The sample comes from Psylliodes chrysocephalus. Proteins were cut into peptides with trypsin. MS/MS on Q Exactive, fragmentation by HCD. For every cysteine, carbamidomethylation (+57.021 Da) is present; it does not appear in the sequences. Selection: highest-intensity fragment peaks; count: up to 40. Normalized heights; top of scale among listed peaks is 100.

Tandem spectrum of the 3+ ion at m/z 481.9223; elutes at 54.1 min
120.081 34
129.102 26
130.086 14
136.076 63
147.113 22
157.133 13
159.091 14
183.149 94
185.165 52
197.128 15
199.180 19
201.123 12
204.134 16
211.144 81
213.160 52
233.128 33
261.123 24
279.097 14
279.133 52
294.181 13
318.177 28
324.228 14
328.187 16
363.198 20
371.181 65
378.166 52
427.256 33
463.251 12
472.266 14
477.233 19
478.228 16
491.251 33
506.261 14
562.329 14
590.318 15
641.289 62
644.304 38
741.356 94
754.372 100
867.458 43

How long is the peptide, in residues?
12 residues long.

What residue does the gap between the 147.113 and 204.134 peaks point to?
The spacing comes out at 57.021. That corresponds to glycine (G), residue mass 57.021.

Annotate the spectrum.
147.113 [y1 +K] | 204.134 [y2 +G] | 318.177 [y3 +N] | 644.304 [y5 +YY] | 741.356 [y6 +P] | 371.181 [y6²⁺] | 213.160 [b2 +VI] | 427.256 [b4 +VD] | 590.318 [b5 +Y] | 129.102 [y1-H2O] | 130.086 [y1-NH3] | 185.165 [a2] | 328.187 [int. IVD] | 378.166 [int. VDY] | 491.251 [int. IVDY] | 136.076 [Imm-Y]

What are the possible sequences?
VIVDYIPYYNGK, 0.99

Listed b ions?
b2, b4 and b5.

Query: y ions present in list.
y1, y2, y3, y5 and y6.

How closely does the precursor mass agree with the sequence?
Expected m/z 481.9221; deviation +0.3 ppm.